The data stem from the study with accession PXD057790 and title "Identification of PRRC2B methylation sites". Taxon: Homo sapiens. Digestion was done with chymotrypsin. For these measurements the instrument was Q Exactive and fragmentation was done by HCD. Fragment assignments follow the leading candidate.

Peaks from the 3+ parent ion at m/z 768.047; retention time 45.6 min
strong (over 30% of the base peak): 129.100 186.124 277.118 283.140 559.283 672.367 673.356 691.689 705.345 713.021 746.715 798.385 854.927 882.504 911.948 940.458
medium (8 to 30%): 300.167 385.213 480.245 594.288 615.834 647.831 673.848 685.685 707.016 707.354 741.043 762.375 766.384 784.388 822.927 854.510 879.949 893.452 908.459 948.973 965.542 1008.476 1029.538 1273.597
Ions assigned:
y4: 480.245
y5 +N: 594.288
y7 +WL: 893.452
y8 +D: 1008.476
y10 +HQ: 1273.597
b5: 559.283
b6 +L: 672.367
b7++ +P: 385.213
b8 +I: 882.504
b9 +M[+15.9949]: 1029.538
b11++ +HQ: 647.831
b12++ +D: 705.345
b13++ +W: 798.385
b14++ +L: 854.927
b15++ +N: 911.948
b16++ +G: 940.458
y2-H2O: 277.118
b9-CH4SO: 965.542
a8: 854.510
precursor-CH4SO+++: 746.715
precursor-NH3+++: 762.375
int GK: 186.124
int NGK: 300.167
Best hit: RSVSELPIM[+15.9949]HQDWLNGKEF
Estimated probability: 99%
Alternatives: -
Elemental formula: C102H156N28O31S | Explained intensity: 64%